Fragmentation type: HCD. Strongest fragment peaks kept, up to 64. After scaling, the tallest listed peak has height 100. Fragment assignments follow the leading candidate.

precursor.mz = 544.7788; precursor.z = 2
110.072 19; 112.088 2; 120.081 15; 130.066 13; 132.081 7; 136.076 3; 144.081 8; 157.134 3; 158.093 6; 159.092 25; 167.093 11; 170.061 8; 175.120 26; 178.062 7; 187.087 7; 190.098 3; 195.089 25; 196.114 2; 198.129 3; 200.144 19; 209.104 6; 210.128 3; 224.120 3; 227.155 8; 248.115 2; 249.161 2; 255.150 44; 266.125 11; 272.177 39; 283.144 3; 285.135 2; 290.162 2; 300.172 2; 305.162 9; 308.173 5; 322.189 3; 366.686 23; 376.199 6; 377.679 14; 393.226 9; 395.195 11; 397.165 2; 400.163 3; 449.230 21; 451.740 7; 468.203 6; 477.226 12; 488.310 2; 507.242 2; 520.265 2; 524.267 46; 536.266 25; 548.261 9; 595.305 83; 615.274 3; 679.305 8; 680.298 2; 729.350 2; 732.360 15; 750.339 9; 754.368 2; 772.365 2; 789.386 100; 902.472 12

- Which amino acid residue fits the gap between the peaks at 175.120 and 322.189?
  The peaks are 147.069 apart, matching phenylalanine (F) with residue mass 147.068.

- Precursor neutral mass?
  Subtract 1.00728 from the m/z and multiply the result by 2: 1087.543 Da.

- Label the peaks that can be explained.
  110.072: H immonium | 112.088: R-17 immonium | 120.081: F immonium | 158.093: y1-17 | 159.092: W immonium | 167.093: GH-28 internal | 175.120: y1 | 195.089: GH internal | 209.104: HA internal | 266.125: GHA internal | 272.177: a2 | 300.172: b2 | 305.162: y2-17 | 308.173: LGH internal | 322.189: y2 | 366.686: y6^2 | 376.199: y3-17 | 393.226: y3 | 395.195: y7^2 | 397.165: GHAM internal | 451.740: y8^2 | 507.242: y4-17 | 524.267: y4 | 536.266: prec-17^2 | 595.305: y5 | 732.360: y6 | 772.365: y7-17 | 789.386: y7 | 902.472: y8

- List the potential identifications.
  WLGHAMAFR - 99%

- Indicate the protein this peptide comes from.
  7-alpha-hydroxycholest-4-en-3-one 12-alpha-hydroxylase (CYP8B1, Q9UNU6), residues 42 to 50.

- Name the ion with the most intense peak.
  At m/z 789.386: y7, corresponding to the last 7 residues (GHAMAFR), charge 1+.

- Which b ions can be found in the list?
  b2.

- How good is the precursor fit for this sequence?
  Theoretical m/z = 544.7766, thus error = +4.1 ppm.